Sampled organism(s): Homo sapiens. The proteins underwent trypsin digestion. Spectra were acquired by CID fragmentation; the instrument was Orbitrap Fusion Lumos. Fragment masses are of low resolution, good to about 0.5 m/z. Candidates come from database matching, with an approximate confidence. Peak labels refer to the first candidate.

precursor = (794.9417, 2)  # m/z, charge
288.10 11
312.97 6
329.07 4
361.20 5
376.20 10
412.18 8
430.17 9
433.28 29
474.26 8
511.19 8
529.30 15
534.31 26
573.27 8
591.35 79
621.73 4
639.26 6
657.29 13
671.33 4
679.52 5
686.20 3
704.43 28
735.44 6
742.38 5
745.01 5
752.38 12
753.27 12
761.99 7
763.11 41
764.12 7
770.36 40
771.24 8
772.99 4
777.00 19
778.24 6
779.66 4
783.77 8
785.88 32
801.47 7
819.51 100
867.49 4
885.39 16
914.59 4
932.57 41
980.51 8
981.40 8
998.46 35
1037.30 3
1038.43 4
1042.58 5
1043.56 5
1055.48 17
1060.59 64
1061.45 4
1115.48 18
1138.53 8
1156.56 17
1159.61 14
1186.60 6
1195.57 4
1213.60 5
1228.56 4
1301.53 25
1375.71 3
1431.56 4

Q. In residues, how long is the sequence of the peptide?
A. It contains 13 residues.

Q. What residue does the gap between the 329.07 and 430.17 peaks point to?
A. Subtraction gives 101.10, which matches the residue mass of threonine (T) (101.05).

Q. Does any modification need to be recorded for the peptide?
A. Yep: a TMT 6/10/11-plex tag on K13.

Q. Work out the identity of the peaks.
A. 376.20 (y1 +K[+229.1629]) | 433.28 (y2 +G) | 534.31 (y3 +T) | 591.35 (y4 +G) | 704.43 (y5 +L) | 819.51 (y6 +D) | 932.57 (y7 +I) | 1060.59 (y8 +Q) | 1159.61 (y9 +V) | 1375.71 (y11 +DT) | 329.07 (b3 +VND) | 430.17 (b4 +T) | 529.30 (b5 +V) | 657.29 (b6 +Q) | 770.36 (b7 +I) | 885.39 (b8 +D) | 998.46 (b9 +L) | 1055.48 (b10 +G) | 1156.56 (b11 +T) | 1213.60 (b12 +G) | 573.27 (y4-18) | 801.47 (y6-18) | 914.59 (y7-18) | 1042.58 (y8-18) | 1043.56 (y8-17) | 412.18 (b4-18) | 511.19 (b5-18) | 639.26 (b6-18) | 752.38 (b7-18) | 753.27 (b7-17) | 867.49 (b8-18) | 980.51 (b9-18) | 981.40 (b9-17) | 1038.43 (b10-17) | 1138.53 (b11-18) | 1195.57 (b12-18) | 742.38 (a7) | 785.88 (prec-18^2) | 771.24 (b7+i) | 1061.45 (y8+i)

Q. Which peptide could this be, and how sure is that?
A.
1) VNDTVQIDLGTGK[+229.1629] (0.99)

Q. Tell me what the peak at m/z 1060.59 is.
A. The signal at m/z 1060.59 is annotated y8: the last 8 residues (QIDLGTGK), charge 1+.

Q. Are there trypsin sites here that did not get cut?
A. Count: 0.

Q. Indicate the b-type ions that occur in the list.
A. b3, b4, b5, b6, b7, b8, b9, b10, b11 and b12.

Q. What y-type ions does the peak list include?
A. y1, y2, y3, y4, y5, y6, y7, y8, y9 and y11.